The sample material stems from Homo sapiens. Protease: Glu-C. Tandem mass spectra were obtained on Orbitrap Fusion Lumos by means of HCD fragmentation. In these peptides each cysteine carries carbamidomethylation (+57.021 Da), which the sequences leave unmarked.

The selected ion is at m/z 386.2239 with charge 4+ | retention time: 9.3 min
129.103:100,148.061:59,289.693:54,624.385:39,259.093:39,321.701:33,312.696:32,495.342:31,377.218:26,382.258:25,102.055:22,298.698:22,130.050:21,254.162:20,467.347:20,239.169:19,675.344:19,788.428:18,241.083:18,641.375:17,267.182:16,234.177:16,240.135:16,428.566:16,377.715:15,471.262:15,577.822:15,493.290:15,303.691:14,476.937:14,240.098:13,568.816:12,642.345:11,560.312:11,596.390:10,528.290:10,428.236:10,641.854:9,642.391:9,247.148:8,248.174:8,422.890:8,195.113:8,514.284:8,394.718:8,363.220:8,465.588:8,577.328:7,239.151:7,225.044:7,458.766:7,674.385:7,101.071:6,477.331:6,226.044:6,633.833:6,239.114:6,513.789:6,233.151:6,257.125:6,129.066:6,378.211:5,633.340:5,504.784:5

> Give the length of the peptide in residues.
The peptide is 12 residues long.

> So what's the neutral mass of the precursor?
That works out to 1540.866 Da: (m/z − 1.00728) × 4.

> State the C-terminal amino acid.
Glutamate, E.

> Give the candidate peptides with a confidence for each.
LKQQQKLDRQKE
How sure: 0.99
Lower-ranked matches: none close

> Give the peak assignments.
148.061  y1
560.312  y4
675.344  y5
788.428  y6
394.718  y6^2
458.766  y7^2
476.937  y11^3
130.050  y1-18
513.789  y8-18^2
514.284  y8-17^2
577.822  y9-18^2
641.854  y10-18^2
642.345  y10-17^2
101.071  imm Q
102.055  imm E

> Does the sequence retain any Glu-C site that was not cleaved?
None.